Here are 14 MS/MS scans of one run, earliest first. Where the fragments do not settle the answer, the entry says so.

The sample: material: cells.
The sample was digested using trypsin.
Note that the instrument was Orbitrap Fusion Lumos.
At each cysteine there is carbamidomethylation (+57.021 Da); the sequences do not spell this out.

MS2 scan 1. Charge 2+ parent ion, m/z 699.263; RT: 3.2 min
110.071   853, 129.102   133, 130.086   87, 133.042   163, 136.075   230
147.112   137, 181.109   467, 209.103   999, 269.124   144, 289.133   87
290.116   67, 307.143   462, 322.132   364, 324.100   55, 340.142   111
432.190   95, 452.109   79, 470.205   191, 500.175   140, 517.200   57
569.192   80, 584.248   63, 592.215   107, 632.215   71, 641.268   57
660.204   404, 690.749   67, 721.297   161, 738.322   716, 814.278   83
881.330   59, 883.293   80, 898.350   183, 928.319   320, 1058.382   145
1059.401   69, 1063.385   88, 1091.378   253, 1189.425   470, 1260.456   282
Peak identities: 147.112 [y1 +K]; 307.143 [y2 +C]; 470.205 [y3 +Y]; 584.248 [y4 +N]; 641.268 [y5 +G]; 738.322 [y6 +P]; 898.350 [y7 +C]; 1058.382 [y8 +C]; 1189.425 [y9 +M]; 1260.456 [y10 +A]; 209.103 [b2 +HA]; 340.142 [b3 +M]; 500.175 [b4 +C]; 660.204 [b5 +C]; 814.278 [b7 +PG]; 928.319 [b8 +N]; 1091.378 [b9 +Y]; 129.102 [y1-H2O]; 130.086 [y1-NH3]; 289.133 [y2-H2O]; 290.116 [y2-NH3]; 721.297 [y6-NH3]; 881.330 [y7-NH3]; 322.132 [b3-H2O]; 181.109 [a2]; 1063.385 [a9]; 690.749 [precursor-NH3++]; 269.124 [int(PGN)]; 324.100 [int(YC)]; 432.190 [int(PGNY)]; 452.109 [int(MCC)]; 592.215 [int(PGNYC)]; 110.071 [immonium H]; 133.042 [immonium C(cam)]; 136.075 [immonium Y]
Best hit: HAMCCPGNYCK
Assignment confidence: 99%

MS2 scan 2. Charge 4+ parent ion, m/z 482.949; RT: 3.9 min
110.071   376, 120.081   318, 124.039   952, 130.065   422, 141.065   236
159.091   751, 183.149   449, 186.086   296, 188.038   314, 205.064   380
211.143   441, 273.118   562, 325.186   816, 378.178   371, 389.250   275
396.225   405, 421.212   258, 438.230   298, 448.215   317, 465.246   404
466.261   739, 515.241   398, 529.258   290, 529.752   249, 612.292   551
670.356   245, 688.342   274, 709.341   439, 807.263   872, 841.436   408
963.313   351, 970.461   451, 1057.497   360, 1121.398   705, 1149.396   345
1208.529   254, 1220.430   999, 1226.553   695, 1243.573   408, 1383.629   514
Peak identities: 378.178 [y3 +CAK]; 515.241 [y4 +H]; 612.292 [y5 +P]; 709.341 [y6 +P]; 963.313 [b8]; 1149.396 [b9 +W]; 1220.430 [b10 +A]; 1121.398 [a9]; 110.071 [immonium H]; 159.091 [immonium W]
Best hit: (-17.03)-QECHCHAGWAPPHCAK
Assignment confidence: 90%

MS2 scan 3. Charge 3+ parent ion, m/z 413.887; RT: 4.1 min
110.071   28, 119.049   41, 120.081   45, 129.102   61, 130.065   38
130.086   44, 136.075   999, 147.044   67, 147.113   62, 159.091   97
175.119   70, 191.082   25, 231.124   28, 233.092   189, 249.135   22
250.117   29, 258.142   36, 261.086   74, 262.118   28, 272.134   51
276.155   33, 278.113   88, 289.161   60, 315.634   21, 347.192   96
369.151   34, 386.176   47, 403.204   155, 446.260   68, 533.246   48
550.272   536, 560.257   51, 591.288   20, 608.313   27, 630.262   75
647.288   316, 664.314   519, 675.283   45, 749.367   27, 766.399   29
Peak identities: 147.113 [y1 +K]; 276.155 [y2 +E]; 347.192 [y3 +A]; 446.260 [y4 +V]; 608.313 [b5]; 129.102 [y1-H2O]; 130.086 [y1-NH3]; 258.142 [y2-H2O]; 249.135 [b2-NH3]; 591.288 [b5-NH3]; 110.071 [immonium H]; 159.091 [immonium W]
Best hit: KHINDWVAEK
Assignment confidence: 90%

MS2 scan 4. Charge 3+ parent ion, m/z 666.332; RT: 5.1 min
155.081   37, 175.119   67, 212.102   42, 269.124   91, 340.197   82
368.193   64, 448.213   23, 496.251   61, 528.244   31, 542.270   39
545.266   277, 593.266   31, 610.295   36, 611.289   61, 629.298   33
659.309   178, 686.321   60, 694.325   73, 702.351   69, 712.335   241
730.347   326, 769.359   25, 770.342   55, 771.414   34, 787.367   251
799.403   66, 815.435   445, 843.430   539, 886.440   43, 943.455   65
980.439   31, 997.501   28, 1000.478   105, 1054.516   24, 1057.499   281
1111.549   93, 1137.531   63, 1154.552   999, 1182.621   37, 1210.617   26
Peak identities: 175.119 [y1 +R]; 448.213 [y4 +SAD]; 545.266 [y5 +P]; 659.309 [y6 +N]; 787.367 [y7 +Q]; 886.440 [y8 +V]; 943.455 [y9 +G]; 1000.478 [y10 +G]; 1057.499 [y11 +G]; 1154.552 [y12 +P]; 542.270 [b5]; 629.298 [b6 +S]; 730.347 [b7 +T]; 843.430 [b8 +L]; 997.501 [b10 +PG]; 1054.516 [b11 +G]; 1111.549 [b12 +G]; 1210.617 [b13 +V]; 528.244 [y5-NH3]; 769.359 [y7-H2O]; 770.342 [y7-NH3]; 1137.531 [y12-NH3]; 611.289 [b6-H2O]; 712.335 [b7-H2O]; 702.351 [a7]; 815.435 [a8]; 1182.621 [a13]; 155.081 [int(PG)]; 212.102 [int(NP)]; 269.124 [int(PGGG)]; 368.193 [int(PGGGV)]; 496.251 [int(PGGGVQ)]
Best hit: RNPSSSTLPGGGVQNPSADR
Assignment confidence: 99%

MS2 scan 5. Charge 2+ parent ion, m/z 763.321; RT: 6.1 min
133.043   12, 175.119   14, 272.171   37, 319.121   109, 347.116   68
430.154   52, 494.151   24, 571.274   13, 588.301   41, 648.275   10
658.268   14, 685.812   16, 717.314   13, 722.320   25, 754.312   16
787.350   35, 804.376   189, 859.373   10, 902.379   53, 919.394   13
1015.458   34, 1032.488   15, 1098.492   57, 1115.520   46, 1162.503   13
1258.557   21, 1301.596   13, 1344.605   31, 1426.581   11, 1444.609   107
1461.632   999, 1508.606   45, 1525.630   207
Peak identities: 175.119 [y1 +R]; 272.171 [y2 +P]; 588.301 [y4 +CR]; 804.376 [y6 +SE]; 919.394 [y7 +D]; 1032.488 [y8 +I]; 347.116 [b2 +CW]; 494.151 [b3 +M(+15.99)]; 571.274 [y4-NH3]; 787.350 [y6-NH3]; 902.379 [y7-NH3]; 1015.458 [y8-NH3]; 1115.520 [y9-CH4SO]; 1162.503 [y9-NH3]; 1301.596 [y10-CH4SO]; 430.154 [b3-CH4SO]; 658.268 [b5-CH4SO]; 133.043 [a1]; 319.121 [a2]; 754.312 [precursor-H2O++]; 1525.630 [precursor]
Best hit: CWM(+15.99)IDSECRPR
Assignment confidence: 99%

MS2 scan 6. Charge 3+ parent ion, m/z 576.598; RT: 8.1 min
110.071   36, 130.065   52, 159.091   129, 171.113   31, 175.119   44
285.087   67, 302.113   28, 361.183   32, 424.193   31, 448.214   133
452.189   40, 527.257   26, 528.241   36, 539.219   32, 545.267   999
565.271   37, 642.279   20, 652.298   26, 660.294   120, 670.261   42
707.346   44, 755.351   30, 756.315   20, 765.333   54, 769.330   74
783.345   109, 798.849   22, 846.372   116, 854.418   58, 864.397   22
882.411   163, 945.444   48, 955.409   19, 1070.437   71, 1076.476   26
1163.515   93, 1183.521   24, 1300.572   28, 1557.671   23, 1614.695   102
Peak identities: 175.119 [y1 +R]; 361.183 [y3 +GE]; 448.214 [y4 +S]; 545.267 [y5 +P]; 660.294 [y6 +D]; 846.372 [y7 +W]; 945.444 [y8 +V]; 1076.476 [y9 +M]; 1163.515 [y10 +S]; 1300.572 [y11 +H]; 1557.671 [y14 +GEA]; 1614.695 [y15 +G]; 171.113 [b2 +LG]; 565.271 [b6]; 652.298 [b7 +S]; 783.345 [b8 +M]; 882.411 [b9 +V]; 1183.521 [b11 +WD]; 527.257 [y5-H2O]; 528.241 [y5-NH3]; 642.279 [y6-H2O]; 798.849 [y15-H2O++]; 765.333 [b8-H2O]; 864.397 [b9-H2O]; 755.351 [a8]; 854.418 [a9]; 302.113 [int(WD)]; 110.071 [immonium H]; 159.091 [immonium W]
Best hit: LGGEAHSMVWDPSGER
Assignment confidence: 99%

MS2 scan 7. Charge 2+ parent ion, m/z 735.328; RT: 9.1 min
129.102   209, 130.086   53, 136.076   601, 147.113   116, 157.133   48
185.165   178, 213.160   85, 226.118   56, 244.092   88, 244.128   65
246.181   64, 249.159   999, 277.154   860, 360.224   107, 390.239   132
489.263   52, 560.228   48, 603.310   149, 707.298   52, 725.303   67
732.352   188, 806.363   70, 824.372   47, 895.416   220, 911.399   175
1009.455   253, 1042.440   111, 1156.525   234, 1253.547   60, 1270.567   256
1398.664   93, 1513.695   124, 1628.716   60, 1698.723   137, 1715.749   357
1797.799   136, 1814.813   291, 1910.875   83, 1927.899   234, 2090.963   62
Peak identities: 725.303 [y5]; 824.372 [y6 +V]; 911.399 [y7 +S]; 1042.440 [y8 +M]; 707.298 [y5-H2O]; 806.363 [y6-H2O]; 157.133 [a2]
Best hit: AINEMSVECNFR
Assignment confidence: 90%

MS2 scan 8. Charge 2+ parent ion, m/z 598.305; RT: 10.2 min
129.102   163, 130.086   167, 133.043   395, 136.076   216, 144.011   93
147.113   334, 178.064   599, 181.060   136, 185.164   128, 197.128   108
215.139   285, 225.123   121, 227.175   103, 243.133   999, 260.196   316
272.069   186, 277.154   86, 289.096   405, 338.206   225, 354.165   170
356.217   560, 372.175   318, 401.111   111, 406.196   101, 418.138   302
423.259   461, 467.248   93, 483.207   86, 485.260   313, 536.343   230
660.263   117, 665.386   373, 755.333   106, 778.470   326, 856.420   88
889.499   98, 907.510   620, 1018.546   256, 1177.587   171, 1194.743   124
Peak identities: 147.113 [y1 +K]; 260.196 [y2 +L]; 423.259 [y3 +Y]; 536.343 [y4 +I]; 665.386 [y5 +E]; 778.470 [y6 +I]; 907.510 [y7 +E]; 289.096 [b2 +CQ]; 418.138 [b3 +E]; 660.263 [b5 +IE]; 129.102 [y1-H2O]; 130.086 [y1-NH3]; 889.499 [y7-H2O]; 1018.546 [y8-NH3]; 272.069 [b2-NH3]; 401.111 [b3-NH3]; 755.333 [b6-H2O]; 133.043 [a1]; 215.139 [int(EI-CO)]; 225.123 [int(EI-H2O)]; 243.133 [int(EI)]; 277.154 [int(IY)]; 338.206 [int(IEI-H2O)]; 354.165 [int(EIE-H2O)]; 356.217 [int(IEI)]; 372.175 [int(EIE)]; 406.196 [int(EIY)]; 485.260 [int(EIEI)]; 136.076 [immonium Y]
Best hit: CQEIEIYLK
Assignment confidence: 99%

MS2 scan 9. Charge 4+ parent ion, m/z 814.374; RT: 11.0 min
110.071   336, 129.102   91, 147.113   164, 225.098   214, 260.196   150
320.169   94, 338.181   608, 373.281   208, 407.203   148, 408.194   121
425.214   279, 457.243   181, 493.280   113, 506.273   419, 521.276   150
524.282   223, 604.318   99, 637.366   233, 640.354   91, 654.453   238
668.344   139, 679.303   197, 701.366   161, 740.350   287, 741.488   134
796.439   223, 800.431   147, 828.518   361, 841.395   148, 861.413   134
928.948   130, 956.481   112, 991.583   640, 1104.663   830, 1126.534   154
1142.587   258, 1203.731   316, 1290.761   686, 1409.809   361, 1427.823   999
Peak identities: 147.113 [y1 +K]; 740.350 [y6]; 841.395 [y7 +T]; 1126.534 [y10 +GEV]; 928.948 [y17++]; 679.303 [b6]; 129.102 [y1-H2O]; 338.181 [y3-NH3]; 861.413 [b8-H2O]; 110.071 [immonium H]
Best hit: HEDPSIISMEDGSPYVNGSLGEVTPCQHAK
Assignment confidence: 60%

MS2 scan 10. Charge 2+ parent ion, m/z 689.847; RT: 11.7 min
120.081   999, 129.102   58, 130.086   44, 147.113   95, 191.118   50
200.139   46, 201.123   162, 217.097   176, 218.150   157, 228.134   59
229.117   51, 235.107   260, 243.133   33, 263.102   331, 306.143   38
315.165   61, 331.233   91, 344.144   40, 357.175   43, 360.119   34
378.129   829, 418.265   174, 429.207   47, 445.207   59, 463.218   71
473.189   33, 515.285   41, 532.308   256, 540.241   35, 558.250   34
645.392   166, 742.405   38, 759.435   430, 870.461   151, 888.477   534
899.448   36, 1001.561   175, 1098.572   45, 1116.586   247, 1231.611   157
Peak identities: 147.113 [y1 +K]; 218.150 [y2 +A]; 331.233 [y3 +L]; 418.265 [y4 +S]; 532.308 [y5 +N]; 645.392 [y6 +L]; 759.435 [y7 +N]; 888.477 [y8 +E]; 1001.561 [y9 +L]; 1116.586 [y10 +D]; 1231.611 [y11 +D]; 263.102 [b2 +FD]; 378.129 [b3 +D]; 129.102 [y1-H2O]; 130.086 [y1-NH3]; 200.139 [y2-H2O]; 201.123 [y2-NH3]; 515.285 [y5-NH3]; 742.405 [y7-NH3]; 870.461 [y8-H2O]; 1098.572 [y10-H2O]; 360.119 [b3-H2O]; 235.107 [a2]; 228.134 [int(NL)]; 229.117 [int(DL)]; 243.133 [int(LE)]; 315.165 [int(LNS)]; 344.144 [int(DDL)]; 357.175 [int(LEN)]; 429.207 [int(NLNS)]; 473.189 [int(DDLE)]; 120.081 [immonium F]
Best hit: FDDLENLNSLAK
Assignment confidence: 99%

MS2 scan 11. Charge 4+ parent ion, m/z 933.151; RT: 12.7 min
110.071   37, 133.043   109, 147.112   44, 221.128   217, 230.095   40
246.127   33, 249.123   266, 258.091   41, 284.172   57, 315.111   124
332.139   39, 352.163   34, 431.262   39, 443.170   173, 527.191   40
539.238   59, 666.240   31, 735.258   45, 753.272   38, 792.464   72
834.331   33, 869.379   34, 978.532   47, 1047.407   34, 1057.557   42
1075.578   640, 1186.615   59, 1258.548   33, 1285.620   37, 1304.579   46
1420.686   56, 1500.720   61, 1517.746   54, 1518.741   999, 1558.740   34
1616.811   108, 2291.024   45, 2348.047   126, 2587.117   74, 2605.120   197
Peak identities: 147.112 [y1 +K]; 284.172 [y2 +H]; 1285.620 [y10]; 1558.740 [y12 +SW]; 2291.024 [y18]; 2348.047 [y19 +G]; 2605.120 [y21 +PC]; 666.240 [b6]; 753.272 [b7 +S]; 2587.117 [y21-H2O]; 735.258 [b7-H2O]; 834.331 [b8-H2O]; 133.043 [a1]; 315.111 [int(PCG)]; 527.191 [int(PCGPD)]; 110.071 [immonium H]
Best hit: CTTTSDSVCLPCGPDEYLDSWNEEDKCLLHK
Assignment confidence: 90%

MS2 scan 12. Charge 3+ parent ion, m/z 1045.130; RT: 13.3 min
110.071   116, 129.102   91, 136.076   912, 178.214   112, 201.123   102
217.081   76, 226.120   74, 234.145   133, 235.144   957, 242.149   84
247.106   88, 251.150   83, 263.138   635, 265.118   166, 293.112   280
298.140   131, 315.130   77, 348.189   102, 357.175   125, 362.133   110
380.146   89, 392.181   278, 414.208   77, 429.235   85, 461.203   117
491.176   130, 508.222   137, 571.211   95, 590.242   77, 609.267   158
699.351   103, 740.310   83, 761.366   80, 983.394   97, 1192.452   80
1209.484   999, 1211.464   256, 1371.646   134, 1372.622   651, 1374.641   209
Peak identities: 234.145 [y2 +SK]; 348.189 [y3 +N]; 508.222 [y4 +C]; 609.267 [y5 +T]; 740.310 [y6 +M]; 983.394 [y8 +NE]; 1209.484 [y10 +PE]; 263.138 [b2 +VY]; 392.181 [b3 +E]; 129.102 [y1-H2O]; 1192.452 [y10-NH3]; 235.144 [a2]; 201.123 [int(TV)]; 217.081 [int(DT)]; 242.149 [int(IQ)]; 251.150 [int(IH)]; 265.118 [int(YE-CO)]; 293.112 [int(YE)]; 315.130 [int(QDA)]; 357.175 [int(IQD)]; 362.133 [int(YDT-H2O)]; 380.146 [int(YDT)]; 429.235 [int(DTVI)]; 110.071 [immonium H]; 136.076 [immonium Y]
Best hit: VYEYDTVIQDAVDIHYPENEMTCNSK
Assignment confidence: 90%

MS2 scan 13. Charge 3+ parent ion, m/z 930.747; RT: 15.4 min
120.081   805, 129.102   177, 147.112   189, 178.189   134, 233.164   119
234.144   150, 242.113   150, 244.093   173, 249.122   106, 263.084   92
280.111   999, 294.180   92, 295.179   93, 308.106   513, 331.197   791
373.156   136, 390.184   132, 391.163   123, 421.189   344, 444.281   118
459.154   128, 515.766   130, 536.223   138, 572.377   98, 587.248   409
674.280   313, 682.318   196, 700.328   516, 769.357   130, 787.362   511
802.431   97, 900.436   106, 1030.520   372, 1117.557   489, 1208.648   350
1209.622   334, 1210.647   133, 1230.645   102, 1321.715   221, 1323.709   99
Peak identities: 147.112 [y1 +K]; 234.144 [y2 +S]; 331.197 [y3 +P]; 444.281 [y4 +I]; 572.377 [y5 +K]; 802.431 [y7 +DD]; 1030.520 [y9 +PM]; 515.766 [y9++]; 1117.557 [y10 +S]; 1230.645 [y11 +I]; 308.106 [b2 +CF]; 421.189 [b3 +L]; 536.223 [b4 +D]; 129.102 [y1-H2O]; 280.111 [a2]; 244.093 [int(DQ)]; 391.163 [int(DQF)]; 459.154 [int(PMDD)]; 587.248 [int(PMDDK)]; 120.081 [immonium F]
Best hit: CFLDQFEDDADGFISPMDDKIPSK
Assignment confidence: 99%

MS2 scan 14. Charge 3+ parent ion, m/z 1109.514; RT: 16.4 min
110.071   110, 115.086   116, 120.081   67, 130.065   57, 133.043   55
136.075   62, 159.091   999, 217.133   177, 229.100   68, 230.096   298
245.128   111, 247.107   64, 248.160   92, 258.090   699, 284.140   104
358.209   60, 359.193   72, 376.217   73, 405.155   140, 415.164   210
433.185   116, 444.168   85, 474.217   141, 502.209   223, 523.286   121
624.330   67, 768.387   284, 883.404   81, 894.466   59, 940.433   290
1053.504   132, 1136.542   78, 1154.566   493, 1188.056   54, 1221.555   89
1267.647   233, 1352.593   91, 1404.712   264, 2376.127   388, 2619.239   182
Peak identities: 248.160 [y2 +TK]; 376.217 [y3 +Q]; 523.286 [y4 +F]; 624.330 [y5 +T]; 768.387 [y7 +GS]; 883.404 [y8 +D]; 940.433 [y9 +G]; 1053.504 [y10 +L]; 1154.566 [y11 +T]; 1267.647 [y12 +I]; 1404.712 [y13 +H]; 1188.056 [y22++]; 2619.239 [y24 +PF]; 358.209 [y3-H2O]; 359.193 [y3-NH3]; 1136.542 [y11-H2O]; 247.107 [b2-H2O]; 433.185 [b3-H2O]; 217.133 [int(PF-CO)]; 229.100 [int(PM)]; 230.096 [int(PC-CO)]; 245.128 [int(PF)]; 258.090 [int(PC)]; 284.140 [int(WP)]; 405.155 [int(CPF)]; 415.164 [int(PMAD)]; 444.168 [int(WPC)]; 502.209 [int(PCPF)]; 110.071 [immonium H]; 120.081 [immonium F]; 133.043 [immonium C(cam)]; 136.075 [immonium Y]; 159.091 [immonium W]
Best hit: YTWPCPFPMADSSPWVHITLGDGSTFQTK
Assignment confidence: 90%